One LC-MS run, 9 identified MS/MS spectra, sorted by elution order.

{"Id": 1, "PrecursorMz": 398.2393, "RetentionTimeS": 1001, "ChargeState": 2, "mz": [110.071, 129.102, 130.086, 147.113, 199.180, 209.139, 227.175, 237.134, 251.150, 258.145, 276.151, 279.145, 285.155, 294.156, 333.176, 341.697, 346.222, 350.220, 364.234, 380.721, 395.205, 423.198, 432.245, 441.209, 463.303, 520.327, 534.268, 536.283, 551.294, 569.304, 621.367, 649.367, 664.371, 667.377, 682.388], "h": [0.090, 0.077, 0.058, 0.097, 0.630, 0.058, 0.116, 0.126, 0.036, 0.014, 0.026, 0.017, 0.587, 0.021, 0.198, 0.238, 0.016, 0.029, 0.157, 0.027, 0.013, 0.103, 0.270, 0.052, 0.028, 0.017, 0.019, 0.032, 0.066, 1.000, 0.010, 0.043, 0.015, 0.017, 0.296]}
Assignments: 147.11 is y1 +K, 333.18 is y3 +GE, 432.25 is y4 +V, 569.30 is y5 +H, 285.16 is y5^2, 682.39 is y6 +I, 341.70 is y6^2, 227.18 is b2 +II, 364.23 is b3 +H, 463.30 is b4 +V, 520.33 is b5 +G, 649.37 is b6 +E, 129.10 is y1-H2O, 130.09 is y1-NH3, 258.15 is y2-H2O, 551.29 is y5-H2O, 664.37 is y6-H2O, 346.22 is b3-H2O, 199.18 is a2, 621.37 is a6, 209.14 is internal-HV-CO, 237.13 is internal-HV, 251.15 is internal-IH, 294.16 is internal-HVG, 350.22 is internal-IHV, 423.20 is internal-HVGE, 110.07 is Imm-H
Possible identities:
* IIHVGEK	99%

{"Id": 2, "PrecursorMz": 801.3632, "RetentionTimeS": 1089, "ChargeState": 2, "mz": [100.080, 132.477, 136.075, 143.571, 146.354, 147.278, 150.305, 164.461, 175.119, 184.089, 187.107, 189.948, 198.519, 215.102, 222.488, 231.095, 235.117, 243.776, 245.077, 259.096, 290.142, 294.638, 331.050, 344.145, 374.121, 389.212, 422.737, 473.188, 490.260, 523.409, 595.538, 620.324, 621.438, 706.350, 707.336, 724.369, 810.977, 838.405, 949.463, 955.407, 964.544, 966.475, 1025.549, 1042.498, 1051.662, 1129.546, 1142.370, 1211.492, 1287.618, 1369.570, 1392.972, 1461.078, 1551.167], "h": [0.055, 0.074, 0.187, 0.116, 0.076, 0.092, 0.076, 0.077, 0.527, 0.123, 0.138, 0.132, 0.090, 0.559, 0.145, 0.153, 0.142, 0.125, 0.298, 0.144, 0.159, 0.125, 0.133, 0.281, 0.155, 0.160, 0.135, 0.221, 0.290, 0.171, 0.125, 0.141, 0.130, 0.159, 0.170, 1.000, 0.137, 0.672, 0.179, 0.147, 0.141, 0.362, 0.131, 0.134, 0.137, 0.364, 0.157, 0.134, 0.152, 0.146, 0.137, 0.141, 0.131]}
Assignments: 175.12 is y1 +R, 290.14 is y2 +D, 389.21 is y3 +V, 490.26 is y4 +T, 724.37 is y6 +PH, 838.41 is y7 +N, 966.48 is y8 +Q, 1129.55 is y9 +Y, 215.10 is b2 +VD, 344.15 is b3 +E, 473.19 is b4 +E, 706.35 is y6-H2O, 707.34 is y6-NH3, 949.46 is y8-NH3, 187.11 is a2, 235.12 is internal-PH, 245.08 is internal-DE, 374.12 is internal-DEE, 136.08 is Imm-Y
Possible identities:
* VDEEYQNPHTVDR	99%

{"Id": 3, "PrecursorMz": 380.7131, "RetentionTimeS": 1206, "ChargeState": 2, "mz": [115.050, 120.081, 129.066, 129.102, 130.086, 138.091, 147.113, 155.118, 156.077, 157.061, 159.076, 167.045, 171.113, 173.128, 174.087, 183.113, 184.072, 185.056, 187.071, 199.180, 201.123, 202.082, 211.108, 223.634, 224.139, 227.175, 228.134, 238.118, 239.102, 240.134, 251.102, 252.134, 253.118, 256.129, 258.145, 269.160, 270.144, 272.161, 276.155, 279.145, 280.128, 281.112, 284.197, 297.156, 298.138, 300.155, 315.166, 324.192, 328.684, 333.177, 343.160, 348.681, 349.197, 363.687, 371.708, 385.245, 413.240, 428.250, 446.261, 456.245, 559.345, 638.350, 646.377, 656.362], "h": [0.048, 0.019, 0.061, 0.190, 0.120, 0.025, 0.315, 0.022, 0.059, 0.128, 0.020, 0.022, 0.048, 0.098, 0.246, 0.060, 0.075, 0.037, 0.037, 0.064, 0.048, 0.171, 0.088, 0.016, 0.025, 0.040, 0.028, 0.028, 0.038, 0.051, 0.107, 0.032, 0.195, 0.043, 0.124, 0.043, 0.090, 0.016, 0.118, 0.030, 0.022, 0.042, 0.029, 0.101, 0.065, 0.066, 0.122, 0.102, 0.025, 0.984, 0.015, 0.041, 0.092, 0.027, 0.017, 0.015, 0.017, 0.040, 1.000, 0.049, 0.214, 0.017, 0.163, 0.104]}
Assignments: 147.11 is y1 +K, 276.16 is y2 +E, 333.18 is y3 +G, 446.26 is y4 +I, 223.63 is y4^2, 559.35 is y5 +I, 646.38 is y6 +S, 202.08 is b2 +NS, 315.17 is b3 +I, 428.25 is b4 +I, 129.10 is y1-H2O, 130.09 is y1-NH3, 258.15 is y2-H2O, 184.07 is b2-H2O, 185.06 is b2-NH3, 297.16 is b3-H2O, 298.14 is b3-NH3, 174.09 is a2, 371.71 is prec-H2O^2, 159.08 is internal-GE-CO, 171.11 is internal-IG, 173.13 is internal-SI-CO, 183.11 is internal-SI-H2O, 187.07 is internal-GE, 199.18 is internal-II-CO, 201.12 is internal-SI, 227.18 is internal-II, 284.20 is internal-IIG, 300.16 is internal-IGE, 413.24 is internal-IIGE
Possible identities:
* NSIIGEK	99%

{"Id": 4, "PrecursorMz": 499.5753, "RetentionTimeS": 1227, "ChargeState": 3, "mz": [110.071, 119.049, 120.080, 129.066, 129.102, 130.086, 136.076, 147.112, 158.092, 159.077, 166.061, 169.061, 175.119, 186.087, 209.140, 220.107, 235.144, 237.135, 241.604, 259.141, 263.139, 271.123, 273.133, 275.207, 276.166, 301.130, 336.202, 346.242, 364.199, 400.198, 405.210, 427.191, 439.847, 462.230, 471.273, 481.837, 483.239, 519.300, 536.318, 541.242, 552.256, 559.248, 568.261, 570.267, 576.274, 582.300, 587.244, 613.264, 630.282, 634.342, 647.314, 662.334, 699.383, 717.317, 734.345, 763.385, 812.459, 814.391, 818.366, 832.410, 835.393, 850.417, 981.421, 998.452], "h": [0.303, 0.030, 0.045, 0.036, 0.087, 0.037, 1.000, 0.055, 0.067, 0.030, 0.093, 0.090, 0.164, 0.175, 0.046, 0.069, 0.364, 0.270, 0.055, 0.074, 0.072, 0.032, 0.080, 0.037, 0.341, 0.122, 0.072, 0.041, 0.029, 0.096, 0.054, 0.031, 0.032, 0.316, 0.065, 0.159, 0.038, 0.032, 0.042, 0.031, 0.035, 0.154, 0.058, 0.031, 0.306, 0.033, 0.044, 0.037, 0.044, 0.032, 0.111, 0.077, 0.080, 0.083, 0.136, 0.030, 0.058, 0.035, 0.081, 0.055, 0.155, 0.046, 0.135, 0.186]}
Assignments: 175.12 is y1 +R, 276.17 is y2 +T, 405.21 is y3 +E, 462.23 is y4 +G, 576.27 is y5 +N, 647.31 is y6 +A, 734.35 is y7 +S, 835.39 is y8 +T, 998.45 is y9 +Y, 568.26 is y10^2 +H, 263.14 is b2 +YV, 662.33 is b5 +VHY, 763.39 is b6 +T, 850.42 is b7 +S, 158.09 is y1-NH3, 259.14 is y2-NH3, 559.25 is y5-NH3, 630.28 is y6-NH3, 717.32 is y7-NH3, 818.37 is y8-NH3, 981.42 is y9-NH3, 832.41 is b7-H2O, 235.14 is a2, 159.08 is internal-SA, 186.09 is internal-AN, 209.14 is internal-VH-CO, 237.14 is internal-VH, 273.13 is internal-HY-CO, 301.13 is internal-HY, 336.20 is internal-VVH, 400.20 is internal-VHY, 110.07 is Imm-H, 136.08 is Imm-Y
Possible identities:
* YVVHYTSANGETR	99%

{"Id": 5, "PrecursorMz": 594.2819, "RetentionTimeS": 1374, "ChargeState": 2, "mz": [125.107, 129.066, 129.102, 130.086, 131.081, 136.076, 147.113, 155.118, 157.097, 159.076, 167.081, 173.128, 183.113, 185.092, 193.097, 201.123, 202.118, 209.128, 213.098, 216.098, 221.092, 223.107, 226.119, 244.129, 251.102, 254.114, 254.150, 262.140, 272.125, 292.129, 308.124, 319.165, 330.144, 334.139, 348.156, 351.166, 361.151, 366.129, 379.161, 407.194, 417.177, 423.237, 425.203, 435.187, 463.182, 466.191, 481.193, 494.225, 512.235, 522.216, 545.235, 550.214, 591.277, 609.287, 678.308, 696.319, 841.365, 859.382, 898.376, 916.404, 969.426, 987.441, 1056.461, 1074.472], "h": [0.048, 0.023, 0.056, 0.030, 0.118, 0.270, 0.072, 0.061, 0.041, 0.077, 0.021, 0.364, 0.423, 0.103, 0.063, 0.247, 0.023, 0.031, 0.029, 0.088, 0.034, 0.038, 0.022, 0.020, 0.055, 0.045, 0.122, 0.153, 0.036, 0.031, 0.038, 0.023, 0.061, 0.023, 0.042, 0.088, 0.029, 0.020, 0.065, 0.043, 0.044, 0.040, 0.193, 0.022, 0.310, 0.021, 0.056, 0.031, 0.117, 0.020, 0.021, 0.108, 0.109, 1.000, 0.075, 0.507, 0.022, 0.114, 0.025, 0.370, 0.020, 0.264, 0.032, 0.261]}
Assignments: 147.11 is y1 +K, 262.14 is y2 +D, 425.20 is y3 +Y, 512.24 is y4 +S, 609.29 is y5 +P, 696.32 is y6 +S, 859.38 is y7 +Y, 916.40 is y8 +G, 987.44 is y9 +A, 494.23 is y9^2, 1074.47 is y10 +S, 201.12 is b2 +LS, 129.10 is y1-H2O, 130.09 is y1-NH3, 244.13 is y2-H2O, 407.19 is y3-H2O, 591.28 is y5-H2O, 678.31 is y6-H2O, 841.37 is y7-H2O, 969.43 is y9-H2O, 1056.46 is y10-H2O, 183.11 is b2-H2O, 254.15 is b3-H2O, 173.13 is a2, 129.07 is internal-AG, 131.08 is internal-SA-CO, 157.10 is internal-SP-CO, 159.08 is internal-SA, 167.08 is internal-SP-H2O, 185.09 is internal-SP, 193.10 is internal-GY-CO, 216.10 is internal-SAG, 221.09 is internal-GY, 223.11 is internal-YS-CO, 251.10 is internal-YS, 254.11 is internal-SPS-H2O, 272.13 is internal-SPS, 292.13 is internal-AGY, 308.12 is internal-GYS, 330.14 is internal-YSP-H2O, 348.16 is internal-YSP, 366.13 is internal-SYD, 379.16 is internal-SAGY, 435.19 is internal-YSPS, 463.18 is internal-PSYD, 136.08 is Imm-Y
Possible identities:
* LSAGYSPSYDK	99%

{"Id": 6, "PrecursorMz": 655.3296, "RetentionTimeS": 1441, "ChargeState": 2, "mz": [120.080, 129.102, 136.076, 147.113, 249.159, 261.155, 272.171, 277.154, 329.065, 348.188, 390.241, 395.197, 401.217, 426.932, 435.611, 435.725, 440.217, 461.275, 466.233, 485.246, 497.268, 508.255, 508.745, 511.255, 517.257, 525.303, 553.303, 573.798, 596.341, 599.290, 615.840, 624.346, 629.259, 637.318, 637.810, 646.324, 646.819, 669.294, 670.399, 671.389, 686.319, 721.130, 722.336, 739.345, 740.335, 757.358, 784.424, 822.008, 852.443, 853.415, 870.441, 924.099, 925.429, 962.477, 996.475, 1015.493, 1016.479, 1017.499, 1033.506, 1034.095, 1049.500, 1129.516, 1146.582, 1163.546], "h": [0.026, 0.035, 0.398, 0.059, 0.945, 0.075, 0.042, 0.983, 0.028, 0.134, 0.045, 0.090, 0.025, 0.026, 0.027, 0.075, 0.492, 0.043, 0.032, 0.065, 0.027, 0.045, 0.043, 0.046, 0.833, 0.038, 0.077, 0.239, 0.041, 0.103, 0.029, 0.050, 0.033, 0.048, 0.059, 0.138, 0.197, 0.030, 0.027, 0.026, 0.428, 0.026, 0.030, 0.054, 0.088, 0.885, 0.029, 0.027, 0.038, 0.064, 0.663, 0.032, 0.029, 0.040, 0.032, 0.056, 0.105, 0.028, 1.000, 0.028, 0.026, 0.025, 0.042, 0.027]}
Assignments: 147.11 is y1 +K, 261.16 is y2 +N, 348.19 is y3 +S, 485.25 is y4 +H, 599.29 is y5 +N, 686.32 is y6 +S, 757.36 is y7 +A, 870.44 is y8 +L, 435.73 is y8^2, 1033.51 is y9 +Y, 517.26 is y9^2, 1146.58 is y10 +L, 573.80 is y10^2, 277.15 is b2 +YL, 440.22 is b3 +Y, 553.30 is b4 +L, 962.48 is b8, 1049.50 is b9 +S, 1163.55 is b10 +N, 129.10 is y1-H2O, 669.29 is y6-NH3, 739.35 is y7-H2O, 740.34 is y7-NH3, 853.42 is y8-NH3, 1015.49 is y9-H2O, 1016.48 is y9-NH3, 508.26 is y9-H2O^2, 508.75 is y9-NH3^2, 249.16 is a2, 525.30 is a4, 646.32 is prec-H2O^2, 646.82 is prec-NH3^2, 390.24 is internal-LYL, 461.28 is internal-LYLA, 136.08 is Imm-Y
Possible identities:
* YLYLASNHSNK	99%

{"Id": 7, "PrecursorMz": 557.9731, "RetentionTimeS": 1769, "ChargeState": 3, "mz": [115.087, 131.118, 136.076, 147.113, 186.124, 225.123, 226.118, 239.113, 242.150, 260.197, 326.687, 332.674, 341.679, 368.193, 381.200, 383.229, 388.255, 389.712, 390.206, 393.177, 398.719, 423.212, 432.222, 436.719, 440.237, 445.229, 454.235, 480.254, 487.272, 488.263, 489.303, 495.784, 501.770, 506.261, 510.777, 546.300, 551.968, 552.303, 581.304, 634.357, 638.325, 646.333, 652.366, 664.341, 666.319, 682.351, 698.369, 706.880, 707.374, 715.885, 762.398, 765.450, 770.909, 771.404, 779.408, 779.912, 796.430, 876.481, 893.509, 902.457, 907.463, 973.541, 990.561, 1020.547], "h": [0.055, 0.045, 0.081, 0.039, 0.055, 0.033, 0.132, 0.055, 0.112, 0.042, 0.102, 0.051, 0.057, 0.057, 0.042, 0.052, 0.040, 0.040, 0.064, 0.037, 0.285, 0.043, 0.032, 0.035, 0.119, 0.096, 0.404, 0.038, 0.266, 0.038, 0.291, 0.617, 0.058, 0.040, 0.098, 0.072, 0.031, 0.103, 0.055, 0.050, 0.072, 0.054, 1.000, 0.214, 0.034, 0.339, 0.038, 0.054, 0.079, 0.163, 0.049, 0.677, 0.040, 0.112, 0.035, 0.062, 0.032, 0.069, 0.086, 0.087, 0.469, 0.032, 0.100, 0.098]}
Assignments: 147.11 is y1 +K, 260.20 is y2 +L, 388.26 is y3 +Q, 489.30 is y4 +T, 652.37 is y5 +Y, 326.69 is y5^2, 765.45 is y6 +I, 383.23 is y6^2, 893.51 is y7 +Q, 990.56 is y8 +P, 495.78 is y8^2, 715.89 is y12^2, 779.91 is y13^2 +Q, 242.15 is b2 +LQ, 480.25 is b4 +TH, 581.30 is b5 +T, 682.35 is b6 +T, 341.68 is b6^2, 779.41 is b7 +P, 390.21 is b7^2, 907.46 is b8 +Q, 454.24 is b8^2, 1020.55 is b9 +I, 510.78 is b9^2, 634.36 is y5-H2O, 876.48 is y7-NH3, 973.54 is y8-NH3, 487.27 is y8-NH3^2, 706.88 is y12-H2O^2, 707.37 is y12-NH3^2, 770.91 is y13-H2O^2, 771.40 is y13-NH3^2, 225.12 is b2-NH3, 664.34 is b6-H2O, 332.67 is b6-H2O^2, 381.20 is b7-H2O^2, 445.23 is b8-H2O^2, 501.77 is b9-H2O^2, 551.97 is prec-H2O^3, 552.30 is prec-NH3^3, 226.12 is internal-PQ, 239.11 is internal-TH, 393.18 is internal-YTQ, 506.26 is internal-QIYT, 136.08 is Imm-Y
Possible identities:
* LQTHTTPQIYTQLK	99%

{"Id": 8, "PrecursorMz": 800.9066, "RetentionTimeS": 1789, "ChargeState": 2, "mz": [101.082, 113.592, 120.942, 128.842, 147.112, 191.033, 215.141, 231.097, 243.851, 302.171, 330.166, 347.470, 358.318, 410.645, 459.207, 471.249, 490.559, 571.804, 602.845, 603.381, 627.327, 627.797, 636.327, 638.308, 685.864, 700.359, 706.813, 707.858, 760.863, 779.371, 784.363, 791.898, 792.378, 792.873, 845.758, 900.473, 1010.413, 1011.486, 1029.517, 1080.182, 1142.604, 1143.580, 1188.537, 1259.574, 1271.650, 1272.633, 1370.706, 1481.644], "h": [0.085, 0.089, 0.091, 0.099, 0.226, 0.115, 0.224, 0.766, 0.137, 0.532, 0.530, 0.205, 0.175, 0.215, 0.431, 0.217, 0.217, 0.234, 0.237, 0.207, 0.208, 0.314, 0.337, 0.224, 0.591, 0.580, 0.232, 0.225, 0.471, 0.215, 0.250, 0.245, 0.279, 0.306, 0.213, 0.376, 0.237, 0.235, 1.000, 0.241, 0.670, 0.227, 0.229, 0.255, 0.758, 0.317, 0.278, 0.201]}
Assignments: 147.11 is y1 +K, 700.36 is y6, 900.47 is y8 +TV, 1029.52 is y9 +E, 1142.60 is y10 +I, 571.80 is y10^2, 1271.65 is y11 +E, 636.33 is y11^2, 1370.71 is y12 +V, 685.86 is y12^2, 231.10 is b2 +TE, 330.17 is b3 +V, 459.21 is b4 +E, 627.33 is y11-H2O^2, 784.36 is b7-H2O, 302.17 is a3, 791.90 is prec-H2O^2
Possible identities:
* TEVEIETVHVSTEK	99%

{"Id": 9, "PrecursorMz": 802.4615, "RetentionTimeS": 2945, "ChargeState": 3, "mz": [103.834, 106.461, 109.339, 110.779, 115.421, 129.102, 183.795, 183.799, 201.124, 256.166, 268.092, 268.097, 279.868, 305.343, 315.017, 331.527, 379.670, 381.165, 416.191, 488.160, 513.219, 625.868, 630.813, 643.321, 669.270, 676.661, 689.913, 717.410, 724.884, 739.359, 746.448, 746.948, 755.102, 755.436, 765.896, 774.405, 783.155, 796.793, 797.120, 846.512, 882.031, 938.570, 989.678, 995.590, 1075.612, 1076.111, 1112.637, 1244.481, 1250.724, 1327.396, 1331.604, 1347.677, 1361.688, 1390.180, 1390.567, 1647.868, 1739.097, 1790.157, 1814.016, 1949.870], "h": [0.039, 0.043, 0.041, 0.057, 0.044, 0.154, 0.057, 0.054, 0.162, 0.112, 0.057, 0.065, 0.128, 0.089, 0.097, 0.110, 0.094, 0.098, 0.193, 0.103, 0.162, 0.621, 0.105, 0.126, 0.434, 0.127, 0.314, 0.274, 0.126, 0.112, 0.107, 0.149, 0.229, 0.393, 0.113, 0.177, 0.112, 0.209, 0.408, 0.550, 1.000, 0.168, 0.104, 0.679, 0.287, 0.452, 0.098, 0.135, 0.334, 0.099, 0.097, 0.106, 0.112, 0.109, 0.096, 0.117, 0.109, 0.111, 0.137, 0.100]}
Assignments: 1250.72 is y12, 625.87 is y12^2, 689.91 is y13^2 +K, 746.45 is y14^2 +L, 846.51 is y16^2 +SL, 882.03 is y17^2 +A, 938.57 is y18^2 +L, 995.59 is y19^2 +N, 1075.61 is y20^2 +C(cam), 717.41 is y20^3, 755.10 is y21^3 +L, 256.17 is b3 +AAL, 416.19 is b4 +C(cam), 643.32 is b6 +NL, 513.22 is b5-NH3, 796.79 is prec-NH3^3, 201.12 is internal-SL, 746.95 is y14^2+i, 755.44 is y21^3+i, 797.12 is prec-NH3^3+i, 1076.11 is y20^2+i
Possible identities:
* AALC(cam)NLASLLKPGGHLVTTVTLR	90%

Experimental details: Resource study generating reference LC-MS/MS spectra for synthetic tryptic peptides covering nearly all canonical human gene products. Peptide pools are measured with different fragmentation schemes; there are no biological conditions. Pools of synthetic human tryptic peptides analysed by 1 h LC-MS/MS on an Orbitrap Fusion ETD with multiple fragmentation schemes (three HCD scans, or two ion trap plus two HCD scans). Recorded for this sample: run type: standard. How were the ions fragmented? By HCD. Origin: chemical peptide synthesis.